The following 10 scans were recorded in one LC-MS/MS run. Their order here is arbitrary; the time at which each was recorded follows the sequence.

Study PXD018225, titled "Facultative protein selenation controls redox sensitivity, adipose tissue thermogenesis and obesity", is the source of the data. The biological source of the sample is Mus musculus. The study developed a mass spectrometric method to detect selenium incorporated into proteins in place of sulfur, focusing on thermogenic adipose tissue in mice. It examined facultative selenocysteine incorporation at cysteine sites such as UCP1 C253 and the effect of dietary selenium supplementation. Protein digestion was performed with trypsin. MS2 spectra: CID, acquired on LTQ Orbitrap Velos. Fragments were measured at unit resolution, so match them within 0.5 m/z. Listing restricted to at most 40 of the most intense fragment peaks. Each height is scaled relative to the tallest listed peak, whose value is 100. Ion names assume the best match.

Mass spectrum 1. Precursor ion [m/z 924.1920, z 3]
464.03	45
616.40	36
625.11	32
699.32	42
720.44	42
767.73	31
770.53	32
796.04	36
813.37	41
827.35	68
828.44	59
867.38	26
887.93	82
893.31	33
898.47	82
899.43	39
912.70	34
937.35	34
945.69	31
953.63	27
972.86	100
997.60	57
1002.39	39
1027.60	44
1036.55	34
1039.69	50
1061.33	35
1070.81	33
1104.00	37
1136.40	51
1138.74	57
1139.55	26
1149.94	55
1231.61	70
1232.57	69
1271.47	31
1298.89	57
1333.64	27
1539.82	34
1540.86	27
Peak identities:
| m/z | ion |
|---|---|
| 616.40 | y11 2+ |
| 699.32 | b4 |
| 770.53 | b12 2+ |
| 813.37 | b5 |
| 827.35 | y7 |
| 887.93 | b14 2+ |
| 898.47 | y8 |
| 899.43 | y8 isotope |
| 937.35 | b15 2+ |
| 972.86 | b16 2+ |
| 997.60 | y9 |
| 1036.55 | y19 2+ |
| 1039.69 | b7 |
| 1070.81 | b18 2+ |
| 1136.40 | b19 2+ |
| 1138.74 | b8 |
| 1139.55 | b8 isotope |
| 1149.94 | y21 2+ |
| 1231.61 | y11 |
| 1232.57 | y11 isotope |
| 1298.89 | b22 2+ |
| 1539.82 | b12 |
| 1540.86 | b12 isotope |
Interpretation: [+229.1629]-QDLINLLVTQATPHVAPVMPLDR
Reliability: confident, 99%
RT: 140.9 min

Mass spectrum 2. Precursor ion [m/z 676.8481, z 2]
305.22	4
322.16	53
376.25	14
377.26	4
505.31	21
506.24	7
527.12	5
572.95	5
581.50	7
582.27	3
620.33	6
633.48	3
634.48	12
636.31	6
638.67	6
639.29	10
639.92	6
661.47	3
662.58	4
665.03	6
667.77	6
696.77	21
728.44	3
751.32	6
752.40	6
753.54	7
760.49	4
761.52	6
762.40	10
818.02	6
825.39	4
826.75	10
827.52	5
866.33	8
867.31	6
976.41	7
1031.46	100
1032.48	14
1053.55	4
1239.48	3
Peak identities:
| m/z | ion |
|---|---|
| 305.22 | y2-NH3 |
| 322.16 | y2 |
| 581.50 | b3 |
| 667.77 | precursor-H2O 2+ |
| 728.44 | b4 |
| 976.41 | y8 |
| 1031.46 | b7 |
| 1032.48 | b7 isotope |
Interpretation: [+229.1629]-FGFFTSDFR
Reliability: fairly confident, 95%
RT: 80.7 min

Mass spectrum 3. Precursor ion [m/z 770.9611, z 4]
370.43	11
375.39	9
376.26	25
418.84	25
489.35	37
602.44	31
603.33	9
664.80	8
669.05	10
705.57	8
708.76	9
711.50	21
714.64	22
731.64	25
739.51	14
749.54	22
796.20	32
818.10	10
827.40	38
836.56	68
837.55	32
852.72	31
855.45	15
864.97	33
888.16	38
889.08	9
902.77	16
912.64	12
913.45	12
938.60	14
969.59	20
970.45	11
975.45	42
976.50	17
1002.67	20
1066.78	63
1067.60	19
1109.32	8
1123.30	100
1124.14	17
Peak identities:
| m/z | ion |
|---|---|
| 370.43 | y4 2+ |
| 376.26 | y1 |
| 418.84 | y5 2+ |
| 489.35 | y2 |
| 602.44 | y3 |
| 603.33 | y3 isotope |
| 731.64 | b9 2+ |
| 739.51 | y4 |
| 796.20 | b10 2+ |
| 827.40 | b18 3+ or y17 3+ |
| 836.56 | y5 |
| 837.55 | y5 isotope |
| 852.72 | b11 2+ |
| 864.97 | b19 3+ |
| 888.16 | b12 2+ |
| 902.77 | b20 3+ |
| 938.60 | b13 2+ |
| 1002.67 | b14 2+ |
| 1066.78 | b15 2+ |
| 1123.30 | b16 2+ |
Interpretation: [+229.1629]-GSLNINEFK[+229.1629]ELATQQLPHLLK[+229.1629]
Reliability: confident, 99%
RT: 125.7 min

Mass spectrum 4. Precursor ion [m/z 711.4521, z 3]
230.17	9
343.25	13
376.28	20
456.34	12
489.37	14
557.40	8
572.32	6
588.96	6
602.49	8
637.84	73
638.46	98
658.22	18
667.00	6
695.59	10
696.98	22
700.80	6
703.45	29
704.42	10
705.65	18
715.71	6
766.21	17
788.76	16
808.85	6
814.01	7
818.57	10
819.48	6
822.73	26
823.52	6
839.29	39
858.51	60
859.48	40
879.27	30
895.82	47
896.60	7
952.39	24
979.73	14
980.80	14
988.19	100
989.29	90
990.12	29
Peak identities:
| m/z | ion |
|---|---|
| 343.25 | b1 |
| 376.28 | y1 |
| 456.34 | b2 |
| 489.37 | y2 |
| 557.40 | b3 |
| 602.49 | y3 |
| 637.84 | y7 2+ |
| 658.22 | b7 2+ |
| 695.59 | y8 2+ |
| 703.45 | y4 |
| 704.42 | y4 isotope |
| 705.65 | precursor-H2O 3+ |
| 715.71 | b8 2+ |
| 766.21 | b9 2+ |
| 788.76 | y9 2+ |
| 818.57 | y5 |
| 819.48 | y5 isotope |
| 822.73 | b10 2+ |
| 839.29 | y10 2+ |
| 858.51 | b5 |
| 859.48 | b5 isotope |
| 879.27 | b11 2+ |
| 895.82 | y11 2+ |
Interpretation: [+229.1629]-LLTWDVK[+229.1629]DTLIK[+229.1629]
Reliability: confident, 99%
RT: 101.4 min

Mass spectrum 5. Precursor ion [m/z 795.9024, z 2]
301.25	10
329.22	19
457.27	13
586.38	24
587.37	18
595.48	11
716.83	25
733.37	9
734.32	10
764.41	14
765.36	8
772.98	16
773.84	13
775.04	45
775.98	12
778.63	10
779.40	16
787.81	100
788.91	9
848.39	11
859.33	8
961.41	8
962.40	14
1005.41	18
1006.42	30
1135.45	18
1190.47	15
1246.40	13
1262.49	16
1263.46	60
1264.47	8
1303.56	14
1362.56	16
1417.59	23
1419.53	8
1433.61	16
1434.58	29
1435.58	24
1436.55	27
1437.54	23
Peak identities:
| m/z | ion |
|---|---|
| 301.25 | a1 |
| 329.22 | b1 |
| 457.27 | b2 |
| 586.38 | b3 |
| 733.37 | b4 |
| 787.81 | precursor-NH3 2+ |
| 961.41 | b6 |
| 1005.41 | y7 |
| 1262.49 | y9 |
Interpretation: [+229.1629]-VQEFNNC[+125.0477]LNR
Reliability: confident, 99%
RT: 38.7 min

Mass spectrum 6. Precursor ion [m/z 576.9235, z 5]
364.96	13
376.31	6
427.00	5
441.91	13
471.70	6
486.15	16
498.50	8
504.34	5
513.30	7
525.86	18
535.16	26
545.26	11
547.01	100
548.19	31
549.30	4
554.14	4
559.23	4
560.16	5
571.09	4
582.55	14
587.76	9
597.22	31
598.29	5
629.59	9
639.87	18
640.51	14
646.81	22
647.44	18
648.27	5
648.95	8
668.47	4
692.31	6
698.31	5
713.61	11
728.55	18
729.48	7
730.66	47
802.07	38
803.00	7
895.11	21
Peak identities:
| m/z | ion |
|---|---|
| 376.31 | y1 |
| 441.91 | y6 2+ |
| 486.15 | b10 3+ or y2-H2O |
| 498.50 | y7 2+ |
| 504.34 | y2 |
| 535.16 | b11 3+ |
| 545.26 | b3 |
| 547.01 | y8 2+ |
| 597.22 | b12 3+ |
| 629.59 | b13 3+ |
| 639.87 | y9 2+ |
| 646.81 | b9 2+ |
| 692.31 | b4 |
| 713.61 | y10 2+ |
| 728.55 | b10 2+ or b16 3+ |
| 730.66 | y16 3+ |
| 802.07 | b11 2+ |
| 895.11 | b12 2+ |
Interpretation: [+229.1629]-EEGFPIRPHYFWPLLAGHQK[+229.1629]
Reliability: confident, 99%
RT: 67.9 min

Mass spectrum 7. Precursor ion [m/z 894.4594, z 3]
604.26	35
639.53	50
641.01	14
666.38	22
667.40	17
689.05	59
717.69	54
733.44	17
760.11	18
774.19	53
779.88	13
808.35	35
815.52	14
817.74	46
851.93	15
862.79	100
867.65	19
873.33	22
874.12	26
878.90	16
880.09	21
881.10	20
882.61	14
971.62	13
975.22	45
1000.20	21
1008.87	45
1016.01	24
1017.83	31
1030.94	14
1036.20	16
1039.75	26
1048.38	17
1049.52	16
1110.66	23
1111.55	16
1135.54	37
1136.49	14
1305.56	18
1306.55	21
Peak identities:
| m/z | ion |
|---|---|
| 604.26 | y2 |
| 639.53 | b11 2+ |
| 666.38 | b4 |
| 689.05 | b12 2+ |
| 717.69 | b13 2+ |
| 733.44 | y3 |
| 774.19 | b14 2+ or y11 2+ |
| 779.88 | y19 3+ |
| 817.74 | b15 2+ |
| 975.22 | b17 2+ |
| 1008.87 | y16 2+ |
| 1039.75 | b18 2+ |
| 1048.38 | y5 |
| 1135.54 | y6 or b9 |
| 1305.56 | y8 |
Interpretation: [+229.1629]-DAHLPPGSMAAVGLSWEEC[+125.0477]K[+229.1629]
Reliability: confident, 99%
RT: 80.0 min

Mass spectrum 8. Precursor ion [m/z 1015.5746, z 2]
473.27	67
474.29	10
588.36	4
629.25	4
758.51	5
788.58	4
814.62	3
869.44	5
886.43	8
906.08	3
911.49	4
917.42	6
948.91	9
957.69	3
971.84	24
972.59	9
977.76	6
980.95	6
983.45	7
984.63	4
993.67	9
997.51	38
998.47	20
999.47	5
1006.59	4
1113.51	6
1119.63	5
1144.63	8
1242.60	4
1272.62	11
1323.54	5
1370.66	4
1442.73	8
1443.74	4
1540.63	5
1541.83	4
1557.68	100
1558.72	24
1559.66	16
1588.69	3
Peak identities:
| m/z | ion |
|---|---|
| 473.27 | y2 |
| 474.29 | y2 isotope |
| 588.36 | y3 |
| 758.51 | y5 |
| 788.58 | b5 |
| 869.44 | y6-NH3 |
| 886.43 | y6 |
| 917.42 | b6 |
| 1006.59 | precursor-H2O 2+ |
| 1113.51 | y8 |
| 1144.63 | b8 |
| 1242.60 | y9 |
| 1272.62 | b9 |
| 1370.66 | y10 |
| 1442.73 | b11 |
| 1443.74 | b11 isotope |
| 1540.63 | b12-NH3 |
| 1541.83 | b12-NH3 isotope |
| 1557.68 | b12 |
| 1558.72 | b12 isotope |
| 1588.69 | y12 |
Interpretation: [+229.1629]-LVSMQENLQGLDPK[+229.1629]
Reliability: confident, 99%
RT: 71.0 min

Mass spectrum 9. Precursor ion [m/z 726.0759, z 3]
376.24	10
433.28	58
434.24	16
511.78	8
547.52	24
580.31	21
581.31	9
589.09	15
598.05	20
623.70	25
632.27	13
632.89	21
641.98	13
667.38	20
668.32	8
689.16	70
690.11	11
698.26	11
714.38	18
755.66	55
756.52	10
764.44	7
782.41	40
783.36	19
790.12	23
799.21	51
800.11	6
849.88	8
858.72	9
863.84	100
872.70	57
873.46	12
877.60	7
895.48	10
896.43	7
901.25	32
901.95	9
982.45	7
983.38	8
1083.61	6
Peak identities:
| m/z | ion |
|---|---|
| 376.24 | y1 |
| 433.28 | y2 |
| 434.24 | y2 isotope |
| 511.78 | b7 2+ |
| 547.52 | b8 2+ |
| 580.31 | y3 |
| 581.31 | y3 isotope |
| 598.05 | b9 2+ |
| 641.98 | y10 2+ |
| 667.38 | y4 |
| 668.32 | y4 isotope |
| 698.26 | y11 2+ or b11 2+ |
| 755.66 | b12 2+ or y12 2+ |
| 764.44 | y5-H2O |
| 782.41 | y5 |
| 783.36 | y5 isotope |
| 790.12 | b13-H2O 2+ |
| 799.21 | b13 2+ |
| 872.70 | b14 2+ |
| 895.48 | y6 |
| 896.43 | y6 isotope |
| 901.25 | b15 2+ |
| 982.45 | y7 |
| 1083.61 | y8 |
Interpretation: [+229.1629]-IHSVDLQATSLDSFGK[+229.1629]
Reliability: confident, 99%
RT: 61.0 min

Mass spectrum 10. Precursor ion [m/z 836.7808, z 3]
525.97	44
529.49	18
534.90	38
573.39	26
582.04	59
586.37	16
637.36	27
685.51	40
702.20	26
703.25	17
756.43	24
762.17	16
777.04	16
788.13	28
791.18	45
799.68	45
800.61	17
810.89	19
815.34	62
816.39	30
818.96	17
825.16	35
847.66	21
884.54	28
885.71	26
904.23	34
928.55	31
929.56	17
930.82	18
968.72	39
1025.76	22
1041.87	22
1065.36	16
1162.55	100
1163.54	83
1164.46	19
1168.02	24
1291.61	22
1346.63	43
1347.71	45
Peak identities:
| m/z | ion |
|---|---|
| 582.04 | y9 2+ |
| 586.37 | b4 |
| 637.36 | y10-H2O 2+ |
| 685.51 | b5 |
| 702.20 | y5 |
| 756.43 | b6 |
| 762.17 | y12 2+ |
| 791.18 | b13 2+ |
| 815.34 | y6 |
| 816.39 | y6 isotope |
| 847.66 | b14 2+ |
| 884.54 | b7 |
| 904.23 | b15 2+ |
| 928.55 | y7 |
| 929.56 | y7 isotope |
| 968.72 | b16 2+ |
| 1065.36 | y8 |
| 1162.55 | y9 |
| 1163.54 | y9 isotope |
| 1168.02 | b19 2+ |
| 1291.61 | y10 |
| 1346.63 | b11 |
| 1347.71 | b11 isotope |
Interpretation: [+229.1629]-VGVTVAQTTMEPHLLEAC[+125.0477]VR
Reliability: confident, 99%
RT: 80.1 min